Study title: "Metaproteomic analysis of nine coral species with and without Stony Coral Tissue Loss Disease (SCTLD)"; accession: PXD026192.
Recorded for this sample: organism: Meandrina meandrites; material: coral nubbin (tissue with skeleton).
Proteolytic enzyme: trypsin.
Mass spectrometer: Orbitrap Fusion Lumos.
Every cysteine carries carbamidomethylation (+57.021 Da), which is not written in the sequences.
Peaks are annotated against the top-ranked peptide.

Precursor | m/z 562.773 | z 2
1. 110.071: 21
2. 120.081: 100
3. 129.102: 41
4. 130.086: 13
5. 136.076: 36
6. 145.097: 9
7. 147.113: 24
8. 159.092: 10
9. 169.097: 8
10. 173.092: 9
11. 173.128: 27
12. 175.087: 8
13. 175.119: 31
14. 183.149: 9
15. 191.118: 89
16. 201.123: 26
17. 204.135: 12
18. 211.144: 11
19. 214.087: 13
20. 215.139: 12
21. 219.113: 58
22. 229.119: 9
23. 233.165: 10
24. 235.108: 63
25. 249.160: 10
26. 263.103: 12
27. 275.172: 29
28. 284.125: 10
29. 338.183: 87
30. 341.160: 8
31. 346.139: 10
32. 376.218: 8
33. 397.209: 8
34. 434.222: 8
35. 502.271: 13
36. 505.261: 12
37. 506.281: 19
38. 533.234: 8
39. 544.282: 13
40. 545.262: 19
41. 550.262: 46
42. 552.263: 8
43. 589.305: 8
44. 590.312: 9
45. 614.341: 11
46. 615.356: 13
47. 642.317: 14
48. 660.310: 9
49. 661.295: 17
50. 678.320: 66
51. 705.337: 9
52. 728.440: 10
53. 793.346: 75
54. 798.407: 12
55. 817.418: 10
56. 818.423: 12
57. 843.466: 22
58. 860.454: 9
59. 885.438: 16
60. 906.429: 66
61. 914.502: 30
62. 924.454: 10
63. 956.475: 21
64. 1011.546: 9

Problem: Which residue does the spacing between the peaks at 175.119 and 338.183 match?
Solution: The observed gap, 163.064, agrees with the residue mass of tyrosine (Y), 163.063.

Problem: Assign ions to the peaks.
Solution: y1 +R = 175.12 | y2 +Y = 338.18 | y4 +PD = 550.26 | y5 +Q = 678.32 | y6 +D = 793.35 | y7 +L = 906.43 | b2 +AF = 219.11 | y4-NH3 = 533.23 | y5-H2O = 660.31 | y5-NH3 = 661.30 | a2 = 191.12 | int LD-CO = 201.12 | int LD = 229.12 | imm. F = 120.08 | imm. Y = 136.08

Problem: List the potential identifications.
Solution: AFLDQPDYR
Posterior probability: 0.99
Alternatives: nothing close

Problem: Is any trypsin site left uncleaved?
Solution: It has none.

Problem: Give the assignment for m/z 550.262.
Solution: Peak m/z 550.262 -> y4: the last 4 residues (PDYR), charge 1+.

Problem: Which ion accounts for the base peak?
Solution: That's imm. F at m/z 120.081, in other words the immonium ion of phenylalanine.

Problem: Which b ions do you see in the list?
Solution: b2.